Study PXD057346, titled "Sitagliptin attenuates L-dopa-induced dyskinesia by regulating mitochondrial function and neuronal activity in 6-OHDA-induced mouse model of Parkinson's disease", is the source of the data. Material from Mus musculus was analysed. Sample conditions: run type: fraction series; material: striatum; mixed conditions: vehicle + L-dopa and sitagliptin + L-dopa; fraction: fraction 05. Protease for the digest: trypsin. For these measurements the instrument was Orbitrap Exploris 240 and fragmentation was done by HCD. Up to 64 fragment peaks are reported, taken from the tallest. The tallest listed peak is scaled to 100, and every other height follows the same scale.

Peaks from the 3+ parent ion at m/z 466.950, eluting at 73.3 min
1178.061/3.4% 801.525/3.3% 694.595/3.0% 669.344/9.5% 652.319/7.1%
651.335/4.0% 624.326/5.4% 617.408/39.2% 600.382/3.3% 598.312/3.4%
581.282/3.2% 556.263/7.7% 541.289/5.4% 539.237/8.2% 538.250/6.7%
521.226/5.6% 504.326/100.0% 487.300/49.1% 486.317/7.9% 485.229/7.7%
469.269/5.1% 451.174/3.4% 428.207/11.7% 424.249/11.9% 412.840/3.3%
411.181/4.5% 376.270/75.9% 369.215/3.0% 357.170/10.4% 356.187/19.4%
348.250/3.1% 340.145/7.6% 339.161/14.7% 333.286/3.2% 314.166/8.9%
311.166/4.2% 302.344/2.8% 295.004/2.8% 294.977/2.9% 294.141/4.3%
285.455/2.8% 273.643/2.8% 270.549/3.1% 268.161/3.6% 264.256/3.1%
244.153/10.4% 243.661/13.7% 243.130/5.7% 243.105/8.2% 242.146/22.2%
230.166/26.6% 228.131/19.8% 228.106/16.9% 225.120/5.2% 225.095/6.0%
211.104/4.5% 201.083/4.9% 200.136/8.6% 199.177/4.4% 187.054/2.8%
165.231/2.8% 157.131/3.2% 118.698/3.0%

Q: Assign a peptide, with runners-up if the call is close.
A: IQNLEALLQK(+229.16), 99%

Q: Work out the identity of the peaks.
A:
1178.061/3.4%[?] 801.525/3.3%[y5] 694.595/3.0%[?] 669.344/9.5%[b6] 652.319/7.1%[b6-NH3]
651.335/4.0%[b6-H2O] 624.326/5.4%[?] 617.408/39.2%[y3] 600.382/3.3%[y3-NH3] 598.312/3.4%[b5]
581.282/3.2%[b5-NH3] 556.263/7.7%[?] 541.289/5.4%[?] 539.237/8.2%[?] 538.250/6.7%[?]
521.226/5.6%[?] 504.326/100.0%[y2] 487.300/49.1%[y2-NH3] 486.317/7.9%[y2-H2O] 485.229/7.7%[internal-QNLE]
469.269/5.1%[b4] 451.174/3.4%[?] 428.207/11.7%[internal-NLEA] 424.249/11.9%[?] 412.840/3.3%[?]
411.181/4.5%[?] 376.270/75.9%[y1] 369.215/3.0%[?] 357.170/10.4%[internal-NLE] 356.187/19.4%[b3]
348.250/3.1%[?] 340.145/7.6%[?] 339.161/14.7%[b3-NH3] 333.286/3.2%[?] 314.166/8.9%[internal-LEA]
311.166/4.2%[?] 302.344/2.8%[?] 295.004/2.8%[?] 294.977/2.9%[?] 294.141/4.3%[?]
285.455/2.8%[?] 273.643/2.8%[?] 270.549/3.1%[?] 268.161/3.6%[?] 264.256/3.1%[?]
244.153/10.4%[y2-NH3²⁺] 243.661/13.7%[?] 243.130/5.7%[internal-LE] 243.105/8.2%[internal-QN] 242.146/22.2%[b2]
230.166/26.6%[intact tag] 228.131/19.8%[internal-NL] 228.106/16.9%[?] 225.120/5.2%[b2-NH3] 225.095/6.0%[?]
211.104/4.5%[?] 201.083/4.9%[internal-EA] 200.136/8.6%[internal-NL-CO] 199.177/4.4%[?] 187.054/2.8%[?]
165.231/2.8%[?] 157.131/3.2%[?] 118.698/3.0%[?]